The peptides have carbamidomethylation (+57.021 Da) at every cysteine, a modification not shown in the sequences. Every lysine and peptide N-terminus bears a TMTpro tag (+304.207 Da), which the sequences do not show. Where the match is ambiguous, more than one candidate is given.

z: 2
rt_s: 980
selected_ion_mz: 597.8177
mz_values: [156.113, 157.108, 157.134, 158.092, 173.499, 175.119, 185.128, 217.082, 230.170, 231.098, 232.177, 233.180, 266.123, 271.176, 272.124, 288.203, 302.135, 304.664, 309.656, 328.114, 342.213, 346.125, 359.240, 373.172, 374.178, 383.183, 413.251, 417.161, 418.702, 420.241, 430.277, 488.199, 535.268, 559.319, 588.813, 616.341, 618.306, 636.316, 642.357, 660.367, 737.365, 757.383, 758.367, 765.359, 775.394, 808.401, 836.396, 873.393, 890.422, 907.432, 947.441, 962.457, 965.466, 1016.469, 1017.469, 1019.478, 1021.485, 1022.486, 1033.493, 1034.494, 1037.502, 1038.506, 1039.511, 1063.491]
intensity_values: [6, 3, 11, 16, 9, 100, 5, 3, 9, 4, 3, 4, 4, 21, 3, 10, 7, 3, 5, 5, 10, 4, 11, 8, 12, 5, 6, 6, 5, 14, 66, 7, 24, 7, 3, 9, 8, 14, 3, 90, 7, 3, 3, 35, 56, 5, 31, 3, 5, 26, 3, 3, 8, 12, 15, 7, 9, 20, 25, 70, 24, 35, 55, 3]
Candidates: {"DDTEAAIR": "almost certain, 99%"}
Mods: only the fixed ones | Calculated monoisotopic mass: 1193.6213 Da | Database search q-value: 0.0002 | Source protein: Neurofilament medium polypeptide (Nefm, P12839) | Position in protein: 196-203 | Species: Rattus norvegicus | Measured neutral mass: 1193.621 Da | Order not shown by the fragments: none
Fragment assignments: 157.108 [y1-H2O+], 157.134 [int AI-CO], 158.092 [y1-NH3+], 175.119 [y1+], 185.128 [int AI], 217.082 [int DT], 231.098 [int TE], 271.176 [y2-NH3+], 272.124 [int EAA], 288.203 [y2+], 302.135 [int TEA], 328.114 [int DTE-H2O], 342.213 [y3-NH3+], 346.125 [int DTE], 359.240 [y3+], 373.172 [int TEAA], 413.251 [y4-NH3+], 417.161 [int DTEA], 420.241 [b1+], 430.277 [y4+], 535.268 [b2+], 559.319 [y5+], 588.813 [prec-H2O++], 618.306 [b3-H2O+], 636.316 [b3+], 642.357 [y6-H2O+], 660.367 [y6+], 737.365 [a4+], 757.383 [y7-H2O+], 758.367 [y7-NH3+], 765.359 [b4+], 775.394 [y7+], 808.401 [a5+], 836.396 [b5+], 907.432 [b6+]

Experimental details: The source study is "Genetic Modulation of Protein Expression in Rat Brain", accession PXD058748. Derived from Rattus norvegicus. Experimental condition: material: whole brain. Cleaved with trypsin. The fragmentation method was HCD, and the measurements were made on Orbitrap Fusion.